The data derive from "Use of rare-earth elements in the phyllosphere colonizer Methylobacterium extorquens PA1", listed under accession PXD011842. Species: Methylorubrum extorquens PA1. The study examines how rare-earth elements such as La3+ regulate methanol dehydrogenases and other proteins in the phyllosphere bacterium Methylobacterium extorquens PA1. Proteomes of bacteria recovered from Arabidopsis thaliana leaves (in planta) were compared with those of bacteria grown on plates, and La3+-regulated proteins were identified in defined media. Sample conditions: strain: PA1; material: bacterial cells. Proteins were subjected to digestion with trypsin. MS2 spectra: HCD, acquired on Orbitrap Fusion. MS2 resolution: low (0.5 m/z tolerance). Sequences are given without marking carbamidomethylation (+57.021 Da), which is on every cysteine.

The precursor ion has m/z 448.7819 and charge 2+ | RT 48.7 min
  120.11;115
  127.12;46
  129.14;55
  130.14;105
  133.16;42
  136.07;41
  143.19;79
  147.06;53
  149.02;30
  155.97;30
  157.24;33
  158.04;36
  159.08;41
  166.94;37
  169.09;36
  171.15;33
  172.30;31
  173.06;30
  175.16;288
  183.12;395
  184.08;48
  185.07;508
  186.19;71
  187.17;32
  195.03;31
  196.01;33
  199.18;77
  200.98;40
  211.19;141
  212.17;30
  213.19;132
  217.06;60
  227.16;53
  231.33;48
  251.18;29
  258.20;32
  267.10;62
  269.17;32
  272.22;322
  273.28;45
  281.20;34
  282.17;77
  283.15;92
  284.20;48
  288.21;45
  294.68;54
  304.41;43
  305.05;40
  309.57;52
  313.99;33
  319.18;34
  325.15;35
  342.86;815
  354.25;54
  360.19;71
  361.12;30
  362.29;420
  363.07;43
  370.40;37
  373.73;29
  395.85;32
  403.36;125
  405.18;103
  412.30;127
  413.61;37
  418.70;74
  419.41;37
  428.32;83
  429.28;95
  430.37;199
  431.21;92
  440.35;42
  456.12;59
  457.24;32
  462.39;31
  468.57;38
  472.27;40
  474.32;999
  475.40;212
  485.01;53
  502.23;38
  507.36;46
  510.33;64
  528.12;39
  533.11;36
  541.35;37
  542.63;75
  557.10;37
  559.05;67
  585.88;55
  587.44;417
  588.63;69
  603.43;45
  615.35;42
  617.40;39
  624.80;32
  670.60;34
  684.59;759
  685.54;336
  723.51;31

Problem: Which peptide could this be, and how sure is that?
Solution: VLPLAVER
Confidence: 99%

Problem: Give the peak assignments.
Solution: {"y1": 175.16, "b2": 213.19, "y6++": 342.86, "y3": 403.36, "y4": 474.32, "y4 M+1": 475.40, "y5": 587.44, "y5 M+1": 588.63, "y6": 684.59, "y6 M+1": 685.54}